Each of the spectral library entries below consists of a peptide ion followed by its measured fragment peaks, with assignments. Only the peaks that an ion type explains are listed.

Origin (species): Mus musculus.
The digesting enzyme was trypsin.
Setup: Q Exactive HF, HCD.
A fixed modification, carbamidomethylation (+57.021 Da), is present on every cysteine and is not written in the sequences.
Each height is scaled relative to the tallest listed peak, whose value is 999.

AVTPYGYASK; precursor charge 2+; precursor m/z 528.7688
886.428  288 <y8>
785.380  747 <y7>
688.328  371 <y6>
670.321  83 <y6-H2O>
525.265  430 <y5>
443.717  117 <y8++>
393.193  577 <y7++>
318.144  71 <PYG internal>
305.180  92 <y3>
292.127  84 <GYA internal>
272.158  151 <b3>
261.121  107 <PY internal>
234.143  130 <y2>
233.127  160 <PY-CO internal>
201.123  104 <VT internal>
199.107  85 <TP internal>
183.112  87 <VT-H2O internal>
171.112  993 <b2>
147.112  430 <y1>
143.117  999 <a2>
136.075  625 <immonium Y>
130.086  268 <y1-NH3>
129.102  555 <y1-H2O>
Certainty: 99%